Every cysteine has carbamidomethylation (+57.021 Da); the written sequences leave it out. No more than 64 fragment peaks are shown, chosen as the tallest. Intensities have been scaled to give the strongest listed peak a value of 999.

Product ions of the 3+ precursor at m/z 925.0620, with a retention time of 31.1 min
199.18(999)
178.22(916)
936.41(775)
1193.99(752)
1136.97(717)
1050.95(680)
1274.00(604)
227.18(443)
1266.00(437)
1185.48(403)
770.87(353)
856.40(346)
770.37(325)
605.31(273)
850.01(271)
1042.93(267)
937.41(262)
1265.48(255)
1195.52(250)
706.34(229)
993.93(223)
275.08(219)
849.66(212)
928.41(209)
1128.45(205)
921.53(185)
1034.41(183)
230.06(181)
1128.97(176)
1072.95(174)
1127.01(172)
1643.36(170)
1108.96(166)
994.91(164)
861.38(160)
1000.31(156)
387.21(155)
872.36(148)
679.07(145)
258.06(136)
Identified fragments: 605.31 -> y9^2 | 706.34 -> y11^2 +SD | 770.37 -> y12^2 +Q | 856.40 -> y14^2 +GD | 936.41 -> y15^2 +C | 993.93 -> y16^2 +D | 1050.95 -> y17^2 +N | 1136.97 -> y19^2 +GD | 1193.99 -> y20^2 +N | 1274.00 -> y21^2 +C | 227.18 -> b2 +LL | 387.21 -> b3 +C | 1128.45 -> y19-NH3^2 | 1185.48 -> y20-NH3^2 | 1265.48 -> y21-NH3^2 | 199.18 -> a2 | 275.08 -> internal CN | 770.87 -> y12^2 M+1
Sequence: LLCNGDNDCGDQSDEANCRRIYK (0.90)
Elemental formula: C108H173N37O43S3
Calculated mass: 2772.1650 Da
Error: -0.3 ppm
Neutral mass: 2772.164 Da
Stretches of unproven order: G5-D6, G10-D11, S13-D14, E15-K23

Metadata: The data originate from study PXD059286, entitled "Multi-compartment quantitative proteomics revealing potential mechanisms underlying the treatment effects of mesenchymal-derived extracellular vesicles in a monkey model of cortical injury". This one is from Macaca mulatta. High Select depletion of abundant plasma proteins, detergent-cocktail extraction, precipitation and on-pellet trypsin digestion (SEPOD); nano-LC on 65 cm CSH C18 column, 180 min gradient, Orbitrap Fusion Lumos DDA, 240k MS1, HCD MS2 in Orbitrap. Conditions of this sample: material: depleted plasma; health: cortical injury of primary motor cortex; time: 14 days after injury (before second infusion). The protein sample was treated with trypsin for digestion. The fragmentation method was HCD, and the measurements were made on Orbitrap Fusion Lumos.